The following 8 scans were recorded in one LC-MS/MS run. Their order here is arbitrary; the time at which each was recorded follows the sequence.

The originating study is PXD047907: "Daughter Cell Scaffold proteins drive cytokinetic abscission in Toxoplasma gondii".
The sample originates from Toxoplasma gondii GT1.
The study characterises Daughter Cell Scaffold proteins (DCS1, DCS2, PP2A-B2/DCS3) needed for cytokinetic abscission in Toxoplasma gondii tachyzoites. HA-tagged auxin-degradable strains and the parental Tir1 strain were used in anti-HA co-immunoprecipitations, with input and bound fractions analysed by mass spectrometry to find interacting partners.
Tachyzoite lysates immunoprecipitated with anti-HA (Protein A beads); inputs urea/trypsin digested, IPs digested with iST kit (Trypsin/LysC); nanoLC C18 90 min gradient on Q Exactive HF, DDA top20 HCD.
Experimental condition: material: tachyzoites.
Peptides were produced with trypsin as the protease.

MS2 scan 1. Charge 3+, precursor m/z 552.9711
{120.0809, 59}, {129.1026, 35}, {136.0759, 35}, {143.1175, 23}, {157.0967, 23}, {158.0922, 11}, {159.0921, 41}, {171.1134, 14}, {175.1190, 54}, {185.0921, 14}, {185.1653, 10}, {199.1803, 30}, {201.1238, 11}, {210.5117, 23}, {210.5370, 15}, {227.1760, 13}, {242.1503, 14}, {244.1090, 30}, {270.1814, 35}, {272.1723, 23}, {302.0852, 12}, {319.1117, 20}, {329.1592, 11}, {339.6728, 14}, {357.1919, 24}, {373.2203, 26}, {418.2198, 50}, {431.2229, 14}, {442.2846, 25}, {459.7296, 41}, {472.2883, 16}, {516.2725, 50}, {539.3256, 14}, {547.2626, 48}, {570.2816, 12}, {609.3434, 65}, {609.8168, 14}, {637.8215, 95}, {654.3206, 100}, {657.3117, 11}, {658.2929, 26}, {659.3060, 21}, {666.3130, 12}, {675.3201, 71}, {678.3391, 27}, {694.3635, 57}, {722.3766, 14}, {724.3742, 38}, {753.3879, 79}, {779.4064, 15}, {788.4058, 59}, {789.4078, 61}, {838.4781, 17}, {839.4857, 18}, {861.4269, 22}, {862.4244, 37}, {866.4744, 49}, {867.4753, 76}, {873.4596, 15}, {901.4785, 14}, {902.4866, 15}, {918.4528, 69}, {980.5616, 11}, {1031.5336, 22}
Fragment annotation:
175.12 y1
272.17 y2
373.22 y3
472.29 y4
609.34 y5
724.37 y6
861.43 y7
431.22 y7²⁺
918.45 y8
459.73 y8²⁺
1031.53 y9
516.27 y9²⁺
637.82 y11²⁺
694.36 y12²⁺
779.41 y14²⁺
157.10 b2
270.18 b3
158.09 y1-NH3
129.10 a2
357.19 LGW internal
159.09 imm W
Interpretation: VGILGWLGHDHVTPR (confidence 0.99)
Eluted at 37.0 min

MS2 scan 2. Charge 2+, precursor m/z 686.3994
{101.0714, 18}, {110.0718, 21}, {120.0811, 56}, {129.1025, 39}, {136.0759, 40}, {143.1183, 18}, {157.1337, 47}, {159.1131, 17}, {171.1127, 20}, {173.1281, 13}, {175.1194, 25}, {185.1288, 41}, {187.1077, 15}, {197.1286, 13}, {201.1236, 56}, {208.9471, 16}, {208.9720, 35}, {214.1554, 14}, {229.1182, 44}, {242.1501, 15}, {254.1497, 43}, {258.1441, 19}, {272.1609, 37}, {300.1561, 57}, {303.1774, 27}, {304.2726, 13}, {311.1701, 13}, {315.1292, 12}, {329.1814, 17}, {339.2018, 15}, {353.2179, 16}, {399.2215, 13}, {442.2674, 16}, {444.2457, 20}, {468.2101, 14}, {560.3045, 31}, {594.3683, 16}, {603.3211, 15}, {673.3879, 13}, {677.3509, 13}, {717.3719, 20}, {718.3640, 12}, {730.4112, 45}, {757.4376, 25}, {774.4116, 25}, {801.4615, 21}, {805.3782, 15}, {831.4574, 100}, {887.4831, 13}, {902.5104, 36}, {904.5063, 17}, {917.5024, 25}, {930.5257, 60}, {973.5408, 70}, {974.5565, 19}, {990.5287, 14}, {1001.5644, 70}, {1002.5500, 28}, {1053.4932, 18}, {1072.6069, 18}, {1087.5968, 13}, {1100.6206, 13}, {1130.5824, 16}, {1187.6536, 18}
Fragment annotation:
560.30 y5
673.39 y6
730.41 y7
831.46 y8
930.53 y9
1001.56 y10
1187.65 y12
185.13 b2
272.16 b3
442.27 b5
129.10 y1-H2O
254.15 b3-H2O
353.22 b4-H2O
157.13 a2
258.14 SVA internal
300.16 LGE internal
315.13 GEQ internal
329.18 AVTG internal
101.07 imm Q
Interpretation: ALSVAVTGLGEQVK (confidence 0.99)
Eluted at 35.9 min

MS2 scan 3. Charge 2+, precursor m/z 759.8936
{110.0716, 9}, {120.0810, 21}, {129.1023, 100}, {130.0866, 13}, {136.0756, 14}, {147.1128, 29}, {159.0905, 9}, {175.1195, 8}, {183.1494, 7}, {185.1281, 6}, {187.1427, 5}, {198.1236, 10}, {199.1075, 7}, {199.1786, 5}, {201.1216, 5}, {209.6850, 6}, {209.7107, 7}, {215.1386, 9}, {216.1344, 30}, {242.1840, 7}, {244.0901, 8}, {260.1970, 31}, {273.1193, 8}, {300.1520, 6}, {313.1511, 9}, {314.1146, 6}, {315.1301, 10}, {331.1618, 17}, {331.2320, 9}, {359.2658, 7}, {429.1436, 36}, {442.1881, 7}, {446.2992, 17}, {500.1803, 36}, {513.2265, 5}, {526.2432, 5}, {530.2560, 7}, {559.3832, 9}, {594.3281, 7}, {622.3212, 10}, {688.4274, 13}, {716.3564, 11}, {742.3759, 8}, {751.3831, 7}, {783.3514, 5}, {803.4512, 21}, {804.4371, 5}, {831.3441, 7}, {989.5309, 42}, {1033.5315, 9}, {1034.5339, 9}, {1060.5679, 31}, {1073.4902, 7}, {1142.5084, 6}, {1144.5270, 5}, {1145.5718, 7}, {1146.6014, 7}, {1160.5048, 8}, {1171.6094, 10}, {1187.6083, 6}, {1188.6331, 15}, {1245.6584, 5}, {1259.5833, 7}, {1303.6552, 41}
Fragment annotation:
147.11 y1
260.20 y2
359.27 y3
446.30 y4
559.38 y5
688.43 y6
803.45 y7
989.53 y8
1060.57 y9
1188.63 y10
1303.66 y11
216.13 b2
331.16 b3
530.26 b5
1073.49 b9
1259.58 b11
129.10 y1-H2O
130.09 y1-NH3
242.18 y2-H2O
1171.61 y10-NH3
198.12 b2-H2O
199.11 b2-NH3
313.15 b3-H2O
513.23 b5-NH3
1142.51 b10-H2O
751.38 parent-NH3²⁺
201.12 LS internal
315.13 DQA internal
159.09 imm W
Interpretation: SKDQAWDELSVLK (confidence 0.99)
Eluted at 37.5 min

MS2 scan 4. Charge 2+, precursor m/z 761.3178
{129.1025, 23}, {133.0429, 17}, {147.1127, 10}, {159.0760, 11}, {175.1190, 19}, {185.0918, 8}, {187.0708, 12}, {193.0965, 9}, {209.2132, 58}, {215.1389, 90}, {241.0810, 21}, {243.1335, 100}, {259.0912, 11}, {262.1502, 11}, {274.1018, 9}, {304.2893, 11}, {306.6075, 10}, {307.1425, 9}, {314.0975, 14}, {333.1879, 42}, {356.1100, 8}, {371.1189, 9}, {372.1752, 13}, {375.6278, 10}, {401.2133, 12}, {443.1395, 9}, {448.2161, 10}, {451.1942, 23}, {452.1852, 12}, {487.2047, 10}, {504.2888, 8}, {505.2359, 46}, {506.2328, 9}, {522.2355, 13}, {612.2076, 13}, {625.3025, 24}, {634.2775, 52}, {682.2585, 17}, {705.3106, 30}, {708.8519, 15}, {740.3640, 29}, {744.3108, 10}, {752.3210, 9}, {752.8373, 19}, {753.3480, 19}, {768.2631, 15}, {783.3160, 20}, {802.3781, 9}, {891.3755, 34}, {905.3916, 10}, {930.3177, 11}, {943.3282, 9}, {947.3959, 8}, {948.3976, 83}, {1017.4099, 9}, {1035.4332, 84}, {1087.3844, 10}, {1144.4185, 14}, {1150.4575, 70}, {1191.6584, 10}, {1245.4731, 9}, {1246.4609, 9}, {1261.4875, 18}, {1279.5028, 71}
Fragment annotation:
175.12 y1
262.15 y2
333.19 y3
448.22 y4
505.24 y5
634.28 y6
705.31 y7
891.38 y9
948.40 y10
1035.43 y11
1150.46 y12
1279.50 y13
243.13 b2
372.18 b3
487.20 b4
1017.41 b10
1261.49 y13-H2O
215.14 a2
752.32 parent-H2O²⁺
159.08 AS internal
187.07 GE internal
241.08 EE-H2O internal
259.09 EE internal
274.10 SGE internal
Interpretation: LEEDSGEGAEGDASR (confidence 0.99)
Eluted at 17.6 min

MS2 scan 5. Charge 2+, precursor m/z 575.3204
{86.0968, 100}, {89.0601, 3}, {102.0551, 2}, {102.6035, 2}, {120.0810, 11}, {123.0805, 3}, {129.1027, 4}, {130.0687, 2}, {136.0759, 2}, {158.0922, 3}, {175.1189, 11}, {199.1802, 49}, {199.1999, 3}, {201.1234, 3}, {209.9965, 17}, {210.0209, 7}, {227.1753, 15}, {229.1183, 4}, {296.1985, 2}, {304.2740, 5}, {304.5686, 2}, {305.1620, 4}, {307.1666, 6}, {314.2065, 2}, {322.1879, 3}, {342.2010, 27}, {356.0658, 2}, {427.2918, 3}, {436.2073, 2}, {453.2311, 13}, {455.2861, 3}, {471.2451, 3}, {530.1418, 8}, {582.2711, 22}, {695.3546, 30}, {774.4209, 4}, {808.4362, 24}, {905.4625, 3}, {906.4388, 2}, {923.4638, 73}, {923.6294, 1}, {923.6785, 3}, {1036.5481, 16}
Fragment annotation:
175.12 y1
322.19 y2
453.23 y3
582.27 y4
695.35 y5
808.44 y6
923.46 y7
1036.55 y8
227.18 b2
342.20 b3
455.29 b4
158.09 y1-NH3
305.16 y2-NH3
905.46 y7-H2O
906.44 y7-NH3
199.18 a2
314.21 a3
427.29 a4
201.12 LD-CO internal
229.12 LD internal
471.25 DLLE internal
86.10 imm L/I
102.06 imm E
120.08 imm F
Interpretation: ILDLLEMFR (confidence 0.99)
Eluted at 57.4 min

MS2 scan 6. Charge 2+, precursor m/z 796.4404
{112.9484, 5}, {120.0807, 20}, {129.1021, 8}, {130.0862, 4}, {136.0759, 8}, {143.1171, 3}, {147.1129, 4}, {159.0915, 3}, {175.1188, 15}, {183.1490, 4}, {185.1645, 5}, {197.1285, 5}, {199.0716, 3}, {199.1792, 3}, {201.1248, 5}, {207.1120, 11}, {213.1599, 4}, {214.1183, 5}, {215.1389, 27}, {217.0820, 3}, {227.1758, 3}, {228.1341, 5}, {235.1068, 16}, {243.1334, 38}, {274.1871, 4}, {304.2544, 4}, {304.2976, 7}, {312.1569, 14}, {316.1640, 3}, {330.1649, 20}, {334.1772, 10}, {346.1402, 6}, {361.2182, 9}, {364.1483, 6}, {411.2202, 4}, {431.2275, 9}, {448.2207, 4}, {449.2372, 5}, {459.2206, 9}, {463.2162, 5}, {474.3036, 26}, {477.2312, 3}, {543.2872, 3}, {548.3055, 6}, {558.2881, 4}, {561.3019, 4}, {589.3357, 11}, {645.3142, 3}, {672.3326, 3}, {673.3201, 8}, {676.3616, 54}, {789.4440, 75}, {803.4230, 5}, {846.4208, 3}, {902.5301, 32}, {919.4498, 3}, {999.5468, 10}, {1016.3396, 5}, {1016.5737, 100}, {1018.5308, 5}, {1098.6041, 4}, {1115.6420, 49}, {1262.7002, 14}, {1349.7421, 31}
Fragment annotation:
175.12 y1
274.19 y2
361.22 y3
474.30 y4
589.34 y5
676.36 y6
789.44 y7
902.53 y8
1016.57 y9
1115.64 y10
1262.70 y11
1349.74 y12
243.13 b2
330.16 b3
477.23 b4
803.42 b7
999.55 y9-NH3
1098.60 y10-NH3
312.16 b3-H2O
459.22 b4-H2O
558.29 b5-H2O
672.33 b6-H2O
673.32 b6-NH3
215.14 a2
449.24 a4
199.07 ES-H2O internal
199.18 LL-CO internal
201.12 LS internal
207.11 SF-CO internal
214.12 VN internal
217.08 ES internal
227.18 LL internal
228.13 NL internal
235.11 SF internal
316.16 SFV-H2O internal
334.18 SFV internal
346.14 ESF-H2O internal
364.15 ESF internal
448.22 SFVN internal
463.22 ESFV internal
120.08 imm F
Interpretation: LESFVNLLSDLSVR (confidence 0.99)
Eluted at 57.5 min

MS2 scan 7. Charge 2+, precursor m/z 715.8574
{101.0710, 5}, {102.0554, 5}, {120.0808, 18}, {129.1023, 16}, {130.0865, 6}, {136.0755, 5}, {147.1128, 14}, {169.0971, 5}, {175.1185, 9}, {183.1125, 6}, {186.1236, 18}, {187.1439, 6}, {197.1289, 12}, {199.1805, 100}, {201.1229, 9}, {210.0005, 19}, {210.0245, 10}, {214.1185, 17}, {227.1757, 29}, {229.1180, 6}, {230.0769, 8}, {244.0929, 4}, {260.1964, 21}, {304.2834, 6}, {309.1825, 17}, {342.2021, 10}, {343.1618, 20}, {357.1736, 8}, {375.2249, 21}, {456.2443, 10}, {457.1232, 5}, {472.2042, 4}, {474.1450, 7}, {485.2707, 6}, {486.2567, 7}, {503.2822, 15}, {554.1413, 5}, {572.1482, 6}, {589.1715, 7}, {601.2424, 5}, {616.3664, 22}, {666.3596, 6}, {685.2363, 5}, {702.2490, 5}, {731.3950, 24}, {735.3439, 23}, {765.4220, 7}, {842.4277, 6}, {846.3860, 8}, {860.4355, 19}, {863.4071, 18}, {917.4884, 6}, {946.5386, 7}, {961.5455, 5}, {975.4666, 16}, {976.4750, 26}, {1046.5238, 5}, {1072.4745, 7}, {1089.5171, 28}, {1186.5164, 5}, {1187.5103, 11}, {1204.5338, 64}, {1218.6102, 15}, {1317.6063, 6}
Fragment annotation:
147.11 y1
260.20 y2
375.22 y3
503.28 y4
616.37 y5
731.40 y6
860.44 y7
975.47 y8
1089.52 y9
1204.53 y10
1317.61 y11
227.18 b2
342.20 b3
456.24 b4
129.10 y1-H2O
130.09 y1-NH3
485.27 y4-H2O
486.26 y4-NH3
842.43 y7-H2O
1072.47 y9-NH3
1186.52 y10-H2O
1187.51 y10-NH3
199.18 a2
201.12 LD-CO internal
229.12 LD internal
230.08 DN internal
244.09 QD internal
343.16 LDN internal
472.20 DLQD internal
474.15 DNDE internal
101.07 imm Q
102.06 imm E
Interpretation: LLDNDEDLQDLK (confidence 0.99)
Eluted at 36.1 min

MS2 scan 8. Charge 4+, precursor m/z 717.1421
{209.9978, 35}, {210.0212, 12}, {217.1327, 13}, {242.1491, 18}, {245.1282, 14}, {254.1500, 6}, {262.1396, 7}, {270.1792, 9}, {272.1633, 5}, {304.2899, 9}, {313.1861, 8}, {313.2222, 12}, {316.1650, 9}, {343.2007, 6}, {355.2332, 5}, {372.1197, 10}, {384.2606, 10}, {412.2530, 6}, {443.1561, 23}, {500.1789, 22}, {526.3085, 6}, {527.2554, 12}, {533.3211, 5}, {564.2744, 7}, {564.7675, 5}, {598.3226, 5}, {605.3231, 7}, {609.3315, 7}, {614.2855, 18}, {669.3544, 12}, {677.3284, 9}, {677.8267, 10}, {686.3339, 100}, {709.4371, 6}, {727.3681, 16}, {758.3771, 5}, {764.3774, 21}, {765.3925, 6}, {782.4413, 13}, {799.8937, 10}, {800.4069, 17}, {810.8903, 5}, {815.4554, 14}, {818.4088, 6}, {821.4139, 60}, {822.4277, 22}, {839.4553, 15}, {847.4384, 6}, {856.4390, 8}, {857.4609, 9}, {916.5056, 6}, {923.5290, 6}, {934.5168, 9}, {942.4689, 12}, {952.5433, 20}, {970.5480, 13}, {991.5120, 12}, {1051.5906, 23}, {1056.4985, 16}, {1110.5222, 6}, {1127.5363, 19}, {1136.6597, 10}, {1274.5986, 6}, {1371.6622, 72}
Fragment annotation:
262.14 y2
527.26 y4
614.29 y5
727.37 y6
942.47 y8
1056.50 y9
1127.54 y10
564.27 y10²⁺
1274.60 y11
1371.66 y12
686.33 y12²⁺
764.38 y14²⁺
799.89 y15²⁺
856.44 y16²⁺
272.16 b3
857.46 b10
970.55 b11
1110.52 y10-NH3
677.33 y12-H2O²⁺
677.83 y12-NH3²⁺
847.44 y16-H2O²⁺
254.15 b3-H2O
598.32 b7-H2O
669.35 b8-H2O
782.44 b9-H2O
839.46 b10-H2O
952.54 b11-H2O
1136.66 b13-H2O
217.13 PF-CO internal
242.15 QI internal
245.13 PF internal
313.19 ALAG internal
316.17 PFA internal
355.23 ALGL internal
Interpretation: GLTGSTVALGLLALAGVPFANSQISHQDK (confidence 0.99)
Eluted at 58.5 min